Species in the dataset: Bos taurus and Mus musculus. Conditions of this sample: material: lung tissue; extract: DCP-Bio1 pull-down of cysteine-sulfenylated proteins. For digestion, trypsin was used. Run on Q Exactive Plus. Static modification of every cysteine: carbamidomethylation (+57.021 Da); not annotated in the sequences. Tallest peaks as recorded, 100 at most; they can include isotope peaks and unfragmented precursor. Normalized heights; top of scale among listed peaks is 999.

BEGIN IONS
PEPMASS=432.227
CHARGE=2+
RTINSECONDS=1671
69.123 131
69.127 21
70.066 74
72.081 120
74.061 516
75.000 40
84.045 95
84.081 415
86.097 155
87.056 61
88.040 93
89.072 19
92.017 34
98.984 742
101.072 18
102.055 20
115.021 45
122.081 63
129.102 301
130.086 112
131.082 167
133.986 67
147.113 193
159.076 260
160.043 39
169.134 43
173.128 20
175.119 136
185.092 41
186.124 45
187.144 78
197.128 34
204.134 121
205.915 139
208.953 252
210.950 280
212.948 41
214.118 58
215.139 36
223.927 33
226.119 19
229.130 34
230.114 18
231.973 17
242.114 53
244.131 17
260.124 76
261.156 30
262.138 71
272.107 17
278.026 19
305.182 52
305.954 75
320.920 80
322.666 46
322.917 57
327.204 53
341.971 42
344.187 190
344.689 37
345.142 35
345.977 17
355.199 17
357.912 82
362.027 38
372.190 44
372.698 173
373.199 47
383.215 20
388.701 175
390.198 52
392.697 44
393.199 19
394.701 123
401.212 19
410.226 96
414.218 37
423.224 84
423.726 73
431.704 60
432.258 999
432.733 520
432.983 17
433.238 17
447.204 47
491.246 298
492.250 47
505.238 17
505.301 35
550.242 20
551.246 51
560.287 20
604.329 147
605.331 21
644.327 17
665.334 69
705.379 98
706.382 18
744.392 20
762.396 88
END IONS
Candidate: TGTLTENK (near certain)
Theoretical neutral mass: 862.4396 Da
Matched intensity: 40%
Ions assigned: [(147.113, "y_1"), (261.156, "y_2"), (390.198, "y_3"), (491.246, "y_4"), (604.329, "y_5"), (705.379, "y_6"), (762.396, "y_7"), (159.076, "b_2"), (260.124, "b_3"), (129.102, "y_1-H2O"), (130.086, "y_1-NH3"), (244.131, "y_2-NH3"), (372.190, "y_3-H2O"), (344.187, "y_6-H2O++"), (744.392, "y_7-H2O"), (372.698, "y_7-H2O++"), (242.114, "b_3-H2O"), (355.199, "b_4-H2O"), (74.061, "a_1"), (131.082, "a_2"), (423.224, "precursor-H2O++"), (345.142, "int TEN"), (84.045, "immonium E-H2O"), (84.081, "immonium K-NH3"), (86.097, "immonium L/I"), (87.056, "immonium N"), (102.055, "immonium E"), (344.689, "y_6-H2O++ iso1"), (373.199, "y_7-H2O++ iso1"), (423.726, "precursor-H2O++ iso1"), (492.250, "y_4 iso1"), (605.331, "y_5 iso1"), (706.382, "y_6 iso1")]